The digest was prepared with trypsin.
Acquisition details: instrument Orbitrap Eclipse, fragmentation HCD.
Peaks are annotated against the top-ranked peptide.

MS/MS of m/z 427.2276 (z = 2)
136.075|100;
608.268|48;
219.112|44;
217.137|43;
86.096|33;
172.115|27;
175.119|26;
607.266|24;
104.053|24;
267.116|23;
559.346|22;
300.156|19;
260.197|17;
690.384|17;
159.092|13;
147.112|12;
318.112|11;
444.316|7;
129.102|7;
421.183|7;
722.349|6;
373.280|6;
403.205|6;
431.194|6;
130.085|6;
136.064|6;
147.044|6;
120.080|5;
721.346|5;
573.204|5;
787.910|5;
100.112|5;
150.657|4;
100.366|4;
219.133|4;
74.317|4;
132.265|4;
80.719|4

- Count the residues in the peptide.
  It contains 7 residues.

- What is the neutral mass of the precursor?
  852.441 Da, found by subtracting 1.00728 from the m/z and multiplying the difference by 2.

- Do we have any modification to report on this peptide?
  No modification to report.

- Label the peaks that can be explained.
  147.112 -> y1 +K | 260.197 -> y2 +L | 373.280 -> y3 +L | 444.316 -> y4 +A | 559.346 -> y5 +D | 690.384 -> y6 +M | 129.102 -> y1-H2O | 130.085 -> y1-NH3 | 267.116 -> a2 | 300.156 -> int(DAL) | 318.112 -> int(MDA) | 431.194 -> int(MDAL) | 86.096 -> immonium L/I | 104.053 -> immonium M | 136.075 -> immonium Y

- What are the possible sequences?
  YMDALLK (near certain)

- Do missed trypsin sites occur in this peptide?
  It has none.